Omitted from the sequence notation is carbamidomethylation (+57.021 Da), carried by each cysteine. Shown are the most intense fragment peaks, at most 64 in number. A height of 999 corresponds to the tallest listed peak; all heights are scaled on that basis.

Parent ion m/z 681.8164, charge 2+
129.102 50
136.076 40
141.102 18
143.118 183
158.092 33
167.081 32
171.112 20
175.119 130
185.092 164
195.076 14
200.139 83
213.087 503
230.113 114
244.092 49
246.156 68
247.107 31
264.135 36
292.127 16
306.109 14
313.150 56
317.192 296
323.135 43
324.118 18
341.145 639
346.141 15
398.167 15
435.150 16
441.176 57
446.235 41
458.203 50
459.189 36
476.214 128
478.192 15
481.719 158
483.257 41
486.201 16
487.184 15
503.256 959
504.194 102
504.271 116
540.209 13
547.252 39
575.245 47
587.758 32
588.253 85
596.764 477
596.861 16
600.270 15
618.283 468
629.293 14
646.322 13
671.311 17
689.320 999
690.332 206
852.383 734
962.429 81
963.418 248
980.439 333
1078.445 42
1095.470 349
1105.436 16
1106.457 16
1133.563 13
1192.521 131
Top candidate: GLPDQYADGEAAR
Est. probability: 0.99
PTMs: none | Formula: C57H87N17O22 | Error: -2.1 ppm | Matched intensity: 84% | Cleavages seen: 11 of 12 | Species: Homo sapiens | Precursor neutral mass: 1361.618 Da
Annotation: 136.076 -> Imm-Y; 143.118 -> a2; 158.092 -> y1-NH3; 171.112 -> b2; 175.119 -> y1; 185.092 -> int PD-CO; 213.087 -> int PD; 244.092 -> int DQ; 246.156 -> y2; 264.135 -> int QY-CO; 292.127 -> int QY; 317.192 -> y3; 341.145 -> int PDQ; 446.235 -> y4; 478.192 -> int DQYA; 481.719 -> y9-H2O++; 503.256 -> y5; 575.245 -> int PDQYA; 587.758 -> y11-H2O++; 588.253 -> y11-NH3++; 596.764 -> y11++; 600.270 -> y6-H2O; 618.283 -> y6; 671.311 -> y7-H2O; 689.320 -> y7; 852.383 -> y8; 962.429 -> y9-H2O; 963.418 -> y9-NH3; 980.439 -> y9; 1078.445 -> y10-NH3; 1095.470 -> y10; 1192.521 -> y11

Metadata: In terms of species, the sample is from Homo sapiens. Precursor fragmentation: HCD.